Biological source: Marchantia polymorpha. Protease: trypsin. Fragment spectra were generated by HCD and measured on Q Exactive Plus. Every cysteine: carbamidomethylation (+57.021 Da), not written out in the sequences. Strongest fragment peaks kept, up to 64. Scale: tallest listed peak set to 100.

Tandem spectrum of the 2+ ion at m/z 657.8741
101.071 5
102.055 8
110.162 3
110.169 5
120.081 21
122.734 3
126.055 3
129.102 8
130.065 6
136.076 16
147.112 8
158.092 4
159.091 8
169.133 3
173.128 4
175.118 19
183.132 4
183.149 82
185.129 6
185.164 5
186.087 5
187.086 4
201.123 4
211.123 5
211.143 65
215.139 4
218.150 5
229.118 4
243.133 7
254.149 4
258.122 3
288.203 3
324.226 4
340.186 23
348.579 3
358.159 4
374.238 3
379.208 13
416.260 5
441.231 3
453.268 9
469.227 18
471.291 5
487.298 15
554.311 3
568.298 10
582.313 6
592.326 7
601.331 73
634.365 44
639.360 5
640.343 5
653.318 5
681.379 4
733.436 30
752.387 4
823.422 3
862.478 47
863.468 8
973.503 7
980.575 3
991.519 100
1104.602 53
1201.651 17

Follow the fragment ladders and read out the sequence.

The precursor has m/z 657.8741 and charge 2+, which gives a neutral mass of 1313.734 Da.

The y-ion series, read from the C-terminus, with a start of 19.018 (water plus a proton):
y1 175.118: +156.100 = R
y2 288.203: +113.085 = L/I
y3 416.260: +128.057 = Q
y4 487.298: +71.038 = A
y5 634.365: +147.067 = F
y6 733.436: +99.071 = V
y7 862.478: +129.042 = E
y8 991.519: +129.041 = E
y9 1104.602: +113.083 = L/I
y10 1201.651: +97.049 = P
Step from the final y ion to the whole peptide (MH+): 113.09 = L/I

The b ladder begins at 1.007 (a proton) and is read from the N-terminus:
b2 211.143: +210.136 = a gap (could be L/I + P, in either order)
b3 324.226: +113.083 = L/I
b4 453.268: +129.042 = E
b5 582.313: +129.045 = E
b6 681.379: +99.066 = V

With a calculated mass of 1313.734 Da, IPIEEVFAQLR is the matched peptide. The mass differences alone cannot distinguish L from I.

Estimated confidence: 99%
Peaks accounted for: imm(Q) 101.071, imm(E) 102.055, imm(F) 120.081, y1-NH3 158.092, y1 175.118, a2 183.149, int(EV-CO) 201.123, b2 211.143, int(IE-CO) 215.139, int(EV) 229.118, int(IE) 243.133, y2 288.203, b3 324.226, int(PIE) 340.186, int(EEV) 358.159, y3 416.260, b4 453.268, int(PIEE) 469.227, y4 487.298, int(PIEEV) 568.298, b5 582.313, y10-H2O++ 592.326, y10++ 601.331, y5 634.365, b6 681.379, y6 733.436, y7 862.478, y8-H2O 973.503, y8 991.519, y9 1104.602, y10 1201.651